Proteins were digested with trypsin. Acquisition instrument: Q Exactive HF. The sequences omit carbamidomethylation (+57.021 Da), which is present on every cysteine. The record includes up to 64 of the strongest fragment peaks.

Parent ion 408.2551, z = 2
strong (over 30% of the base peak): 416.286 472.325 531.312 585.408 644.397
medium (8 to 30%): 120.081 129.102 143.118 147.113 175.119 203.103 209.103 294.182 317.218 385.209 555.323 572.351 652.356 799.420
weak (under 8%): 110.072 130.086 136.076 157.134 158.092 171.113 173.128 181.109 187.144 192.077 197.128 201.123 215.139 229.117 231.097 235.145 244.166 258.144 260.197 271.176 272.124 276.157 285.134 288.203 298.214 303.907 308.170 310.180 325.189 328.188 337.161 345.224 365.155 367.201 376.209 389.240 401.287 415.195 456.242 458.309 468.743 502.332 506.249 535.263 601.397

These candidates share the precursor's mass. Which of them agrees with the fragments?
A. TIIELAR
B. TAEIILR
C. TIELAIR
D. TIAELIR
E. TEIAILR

Answer: E
Matched b and y ions per candidate: 2 for A, 3 for B, 4 for C, 4 for D and 6 for E.

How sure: 95%
Ions assigned: 158.09 = y1-17, 175.12 = y1, 203.10 = a2, 231.10 = b2, 271.18 = y2-17, 288.20 = y2, 298.21 = internal IAI, 401.29 = y3, 472.33 = y4, 585.41 = y5
Probably co-isolated: AVLDVGLK [z=2] - 147.11 = y1, 171.11 = b2, 260.20 = y2, 317.22 = y3, 416.29 = y4, 531.31 = y5, 644.40 = y6